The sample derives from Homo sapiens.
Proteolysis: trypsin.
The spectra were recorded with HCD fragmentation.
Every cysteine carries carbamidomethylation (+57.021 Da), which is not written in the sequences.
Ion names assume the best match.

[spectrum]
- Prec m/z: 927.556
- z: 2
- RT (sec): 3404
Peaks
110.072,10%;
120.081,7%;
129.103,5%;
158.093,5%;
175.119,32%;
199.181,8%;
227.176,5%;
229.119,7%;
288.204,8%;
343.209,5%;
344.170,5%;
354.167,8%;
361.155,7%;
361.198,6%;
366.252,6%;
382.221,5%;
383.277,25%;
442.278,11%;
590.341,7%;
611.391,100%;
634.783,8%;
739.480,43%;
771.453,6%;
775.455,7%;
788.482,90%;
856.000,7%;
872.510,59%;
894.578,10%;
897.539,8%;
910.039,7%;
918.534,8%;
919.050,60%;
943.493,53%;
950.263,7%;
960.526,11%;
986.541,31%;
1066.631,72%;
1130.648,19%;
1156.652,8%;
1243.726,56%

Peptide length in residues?
16 residues.

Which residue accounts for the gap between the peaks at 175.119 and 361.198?
The gap amounts to 186.079; the matching residue is tryptophan (W) at residue mass 186.079.

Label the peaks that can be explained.
| m/z | ion |
|---|---|
| 611.39 | b5 |
| 788.48 | y6 |
| 1066.63 | b10 |
| 919.05 | prec-NH3²⁺ |
| 1243.73 | y11 |
| 943.49 | y8-NH3 |
| 175.12 | y1 |
| 383.28 | b3 |
| 1130.65 | y10 |
| 960.53 | y8 |
| 894.58 | b8 |
| 199.18 | a2 |
| 590.34 | y4 |
| 229.12 | int(ID) |
| 366.25 | b3-NH3 |
| 361.20 | y2 |
| 771.45 | y6-NH3 |
| 227.18 | b2 |
| 344.17 | y2-NH3 |
| 158.09 | y1-NH3 |

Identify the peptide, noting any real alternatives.
LIRIDLAVGDVVKTWR (near certain, 99%)

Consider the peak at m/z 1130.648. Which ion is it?
m/z 1130.648 is assigned as y10, that is, the last 10 residues (AVGDVVKTWR), charge 1+.